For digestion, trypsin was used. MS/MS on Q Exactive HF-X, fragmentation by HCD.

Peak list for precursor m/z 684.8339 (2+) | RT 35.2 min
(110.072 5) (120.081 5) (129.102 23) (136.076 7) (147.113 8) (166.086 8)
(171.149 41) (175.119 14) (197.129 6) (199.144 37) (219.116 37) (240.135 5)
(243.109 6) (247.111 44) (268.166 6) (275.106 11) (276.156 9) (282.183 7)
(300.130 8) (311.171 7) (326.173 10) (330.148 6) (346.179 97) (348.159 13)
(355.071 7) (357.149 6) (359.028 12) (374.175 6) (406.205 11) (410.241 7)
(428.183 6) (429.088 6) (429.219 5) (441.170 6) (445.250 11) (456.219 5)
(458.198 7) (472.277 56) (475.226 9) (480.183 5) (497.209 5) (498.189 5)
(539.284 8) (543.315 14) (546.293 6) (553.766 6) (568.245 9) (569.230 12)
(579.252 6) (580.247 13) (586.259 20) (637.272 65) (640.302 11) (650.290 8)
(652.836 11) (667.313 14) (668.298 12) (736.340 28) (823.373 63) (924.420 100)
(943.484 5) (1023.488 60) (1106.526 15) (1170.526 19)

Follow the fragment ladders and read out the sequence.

Given a precursor m/z of 684.8339 and a charge of 2+, the neutral mass equals 1367.653 Da.

Beginning at water plus a proton (19.018), read the y ions from the C-terminus:
y1 175.119: +156.101 = R
y(n) 406.205: +231.086 = a gap (could be A + C(+57.02), in either order)
y(n) 580.247: +174.042 = an unresolved gap
y(n) 637.272: +57.025 = G
y(n) 736.340: +99.068 = V
y(n) 823.373: +87.033 = S
y(n) 924.420: +101.047 = T
y(n) 1023.488: +99.068 = V
y(n) 1170.526: +147.038 = M(+15.99)
Beyond the last y ion, up to the whole peptide (MH+): 198.13 = a gap consistent with V + V

With a proton (1.007) as the starting point, the b ladder from the N-terminus reads:
b2 199.144: +198.137 = a gap consistent with V + V
b3 346.179: +147.035 = M(+15.99)
b4 445.250: +99.071 = V
b5 546.293: +101.043 = T

That gives [198.137]M[Oxidation]VTSVG[174.042][231.086]R; these steps do not settle the rest.

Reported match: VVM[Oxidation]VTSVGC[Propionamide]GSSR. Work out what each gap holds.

The gap of 198.137 is VV, calculated 198.137.
The gap of 174.042 is C[Propionamide], calculated 174.046.
The gap of 231.086 is GSS, calculated 231.086.
Total: 1367.654 Da calculated, 1367.653 Da from the precursor.

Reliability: 90%
Peak identities: 924.420 y9; 346.179 b3; 637.272 y6; 823.373 y8; 1023.488 y10; 247.111 internal-VM[Oxidation]; 171.149 a2; 199.144 b2; 219.116 internal-VM[Oxidation]-28; 736.340 y7; 1170.526 y11; 1106.526 y11-64; 175.119 y1; 348.159 internal-M[Oxidation]VT; 580.247 y5; 652.836 precursor-64(2+); 445.250 b4; 406.205 y4; 282.183 b3-64; 330.148 internal-M[Oxidation]VT-18; 546.293 b5